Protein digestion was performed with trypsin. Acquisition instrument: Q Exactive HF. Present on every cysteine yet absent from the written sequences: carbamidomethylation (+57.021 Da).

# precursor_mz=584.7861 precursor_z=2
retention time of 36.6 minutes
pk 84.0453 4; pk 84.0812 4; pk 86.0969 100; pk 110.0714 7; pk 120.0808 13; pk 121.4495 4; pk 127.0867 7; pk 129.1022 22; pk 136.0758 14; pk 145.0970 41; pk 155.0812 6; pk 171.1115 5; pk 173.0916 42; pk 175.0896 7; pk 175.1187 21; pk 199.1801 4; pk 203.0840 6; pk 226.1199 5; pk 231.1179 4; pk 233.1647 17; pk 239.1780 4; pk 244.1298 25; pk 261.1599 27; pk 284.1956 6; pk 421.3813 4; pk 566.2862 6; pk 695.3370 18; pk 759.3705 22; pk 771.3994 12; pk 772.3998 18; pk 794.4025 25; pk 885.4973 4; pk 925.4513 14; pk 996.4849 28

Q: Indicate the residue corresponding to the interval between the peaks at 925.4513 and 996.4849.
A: A residue mass of 71.0371, that of alanine (A), matches the observed gap of 71.0336.

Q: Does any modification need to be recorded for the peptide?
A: Negative.

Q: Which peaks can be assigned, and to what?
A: 175.1187 y1 +R, 566.2862 y4 +VYE, 695.3370 y5 +E, 794.4025 y6 +V, 925.4513 y7 +M, 996.4849 y8 +A, 173.0916 b2 +TA, 244.1298 b3 +A, 155.0812 b2-H2O, 226.1199 b3-H2O, 145.0970 a2, 175.0896 internal-AM-CO, 203.0840 internal-AM, 231.1179 internal-MV, 84.0453 Imm-E-H2O, 136.0758 Imm-Y

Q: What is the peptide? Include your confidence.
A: TAAMVEVYER
Chance of being right: 99%
Lower-ranked matches: none

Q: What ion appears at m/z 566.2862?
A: Assignment for m/z 566.2862: y4, i.e. the last 4 residues (VYER), charge 1+.

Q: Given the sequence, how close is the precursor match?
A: That is an error of -1.5 ppm, since the calculated m/z is 584.7870.

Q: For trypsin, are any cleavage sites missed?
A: No site was missed.